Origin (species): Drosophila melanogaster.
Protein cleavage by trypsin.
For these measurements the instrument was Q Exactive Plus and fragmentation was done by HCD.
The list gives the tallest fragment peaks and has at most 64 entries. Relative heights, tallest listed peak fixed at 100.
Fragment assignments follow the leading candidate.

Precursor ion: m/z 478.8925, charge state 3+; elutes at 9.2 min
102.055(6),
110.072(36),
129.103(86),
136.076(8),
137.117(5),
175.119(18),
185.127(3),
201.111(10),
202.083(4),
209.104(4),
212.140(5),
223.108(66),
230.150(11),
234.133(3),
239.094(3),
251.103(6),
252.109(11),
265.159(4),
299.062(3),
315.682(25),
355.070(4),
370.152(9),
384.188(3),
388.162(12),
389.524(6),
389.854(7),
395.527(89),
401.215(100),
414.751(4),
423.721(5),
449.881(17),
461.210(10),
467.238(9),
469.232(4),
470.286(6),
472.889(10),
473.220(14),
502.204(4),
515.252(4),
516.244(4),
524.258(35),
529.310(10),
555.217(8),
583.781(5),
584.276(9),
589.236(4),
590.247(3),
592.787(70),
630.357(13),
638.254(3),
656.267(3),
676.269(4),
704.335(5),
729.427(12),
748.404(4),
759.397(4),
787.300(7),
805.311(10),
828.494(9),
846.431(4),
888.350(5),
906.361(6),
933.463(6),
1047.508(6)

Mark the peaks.
175.119 y1 +R; 401.215 y3 +PE; 201.111 y3^2; 529.310 y4 +K; 265.159 y4^2; 630.357 y5 +T; 315.682 y5^2; 759.397 y6 +Q(deam); 846.431 y7 +S; 423.721 y7^2; 933.463 y8 +S; 467.238 y8^2; 1047.508 y9 +N; 524.258 y9^2; 592.787 y10^2 +H; 395.527 y10^3; 449.881 y11^3 +Y; 251.103 b2 +SY; 388.162 b3 +H; 502.204 b4 +N; 589.236 b5 +S; 676.269 b6 +S; 805.311 b7 +Q(deam); 906.361 b8 +T; 384.188 y3-NH3; 515.252 y9-H2O^2; 583.781 y10-H2O^2; 584.276 y10-NH3^2; 370.152 b3-H2O; 787.300 b7-H2O; 888.350 b8-H2O; 223.108 a2; 472.889 parent-H2O^3; 473.220 parent-NH3^3; 202.083 internal-NS; 212.140 internal-TK-H2O; 230.150 internal-TK; 252.109 internal-HN; 102.055 imm(E); 110.072 imm(H); 136.076 imm(Y)

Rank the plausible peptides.
1. SYHNSSQ(deam)TKPER, probability 99%